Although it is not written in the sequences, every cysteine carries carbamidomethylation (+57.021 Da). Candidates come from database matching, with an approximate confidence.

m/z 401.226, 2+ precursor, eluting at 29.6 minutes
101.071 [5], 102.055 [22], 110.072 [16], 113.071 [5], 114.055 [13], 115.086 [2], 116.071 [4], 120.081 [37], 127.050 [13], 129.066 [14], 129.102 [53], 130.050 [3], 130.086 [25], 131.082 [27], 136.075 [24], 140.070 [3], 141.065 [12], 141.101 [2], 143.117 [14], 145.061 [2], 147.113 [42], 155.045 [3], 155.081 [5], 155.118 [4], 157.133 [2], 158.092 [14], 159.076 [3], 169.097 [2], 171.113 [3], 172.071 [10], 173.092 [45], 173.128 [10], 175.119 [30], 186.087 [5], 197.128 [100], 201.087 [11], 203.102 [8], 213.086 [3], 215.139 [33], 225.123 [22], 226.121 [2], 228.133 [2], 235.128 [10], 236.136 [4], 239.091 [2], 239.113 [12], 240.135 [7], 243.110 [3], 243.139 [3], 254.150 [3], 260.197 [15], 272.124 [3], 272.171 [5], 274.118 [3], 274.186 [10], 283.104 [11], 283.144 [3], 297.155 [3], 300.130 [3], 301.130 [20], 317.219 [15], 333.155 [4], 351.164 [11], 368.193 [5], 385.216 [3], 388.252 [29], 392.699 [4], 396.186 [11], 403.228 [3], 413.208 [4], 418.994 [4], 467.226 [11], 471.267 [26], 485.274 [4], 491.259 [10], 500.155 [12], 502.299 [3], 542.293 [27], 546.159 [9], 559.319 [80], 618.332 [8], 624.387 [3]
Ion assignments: a1 = 102.055, y1-H2O = 129.102, y1-NH3 = 130.086, y1 = 147.113, a2 = 215.139, b2-H2O = 225.123, int(GNA) = 243.110, y2 = 260.197, int(GNAG) = 300.130, y3 = 317.219, y4 = 388.252, b4-H2O = 396.186, b5-H2O = 467.226, y5-NH3 = 485.274, y5 = 502.299, y6-NH3 = 542.293, y6 = 559.319
Assignment: ELGNAGLK
How sure: 99%
Modified residues: none
Theoretical neutral mass: 800.4392 Da
Matched intensity: 38%
Bonds covered: 6 of 7
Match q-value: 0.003
Neutral mass: 800.437 Da

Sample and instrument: Digest: trypsin. The instrument was Q Exactive HF, and the fragmentation method was HCD.